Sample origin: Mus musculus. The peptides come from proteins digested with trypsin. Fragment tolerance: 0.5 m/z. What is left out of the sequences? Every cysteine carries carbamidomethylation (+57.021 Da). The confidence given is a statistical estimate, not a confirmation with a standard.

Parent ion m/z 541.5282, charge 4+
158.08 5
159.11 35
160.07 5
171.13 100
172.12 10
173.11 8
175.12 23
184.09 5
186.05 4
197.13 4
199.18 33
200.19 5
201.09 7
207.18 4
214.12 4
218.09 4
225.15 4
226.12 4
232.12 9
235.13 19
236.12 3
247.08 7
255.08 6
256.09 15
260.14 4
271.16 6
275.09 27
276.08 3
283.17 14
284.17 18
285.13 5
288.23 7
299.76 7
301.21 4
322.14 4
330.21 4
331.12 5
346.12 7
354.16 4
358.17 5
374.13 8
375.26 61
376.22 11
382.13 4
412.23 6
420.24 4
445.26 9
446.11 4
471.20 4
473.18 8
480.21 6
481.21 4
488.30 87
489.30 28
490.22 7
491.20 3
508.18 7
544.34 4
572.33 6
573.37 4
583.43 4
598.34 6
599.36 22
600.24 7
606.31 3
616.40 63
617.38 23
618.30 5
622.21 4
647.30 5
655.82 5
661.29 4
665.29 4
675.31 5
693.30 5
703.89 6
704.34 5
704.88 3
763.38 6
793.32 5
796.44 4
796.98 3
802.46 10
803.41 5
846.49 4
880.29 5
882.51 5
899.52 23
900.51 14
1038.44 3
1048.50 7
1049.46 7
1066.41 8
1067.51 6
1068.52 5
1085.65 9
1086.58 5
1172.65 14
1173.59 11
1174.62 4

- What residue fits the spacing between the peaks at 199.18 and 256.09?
  The match is glycine (G): gap 56.91, residue mass 57.02.

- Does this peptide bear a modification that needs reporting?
  No modifications to list.

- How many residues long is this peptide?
  A total of 19 residues.

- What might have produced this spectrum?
  VVGGCVANPHSWPWQISLR
Probability correct: 0.99

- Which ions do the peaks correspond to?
  * 158.08 = y1-NH3
* 159.11 = imm W
* 171.13 = a2
* 175.12 = y1
* 199.18 = b2
* 256.09 = b3
* 271.16 = y2-NH3
* 288.23 = y2
* 375.26 = y3
* 376.22 = y3 M+1
* 445.26 = a5
* 473.18 = b5
* 488.30 = y4
* 489.30 = y4 M+1
* 572.33 = b6
* 598.34 = y5-H2O
* 599.36 = y5-NH3
* 600.24 = y5-NH3 M+1
* 616.40 = y5
* 617.38 = y5 M+1
* 703.89 = y11 2+
* 796.44 = y13 2+
* 802.46 = y6
* 803.41 = y6 M+1
* 882.51 = y7-NH3
* 899.52 = y7
* 900.51 = y7 M+1
* 1085.65 = y8
* 1086.58 = y8 M+1
* 1172.65 = y9
* 1173.59 = y9 M+1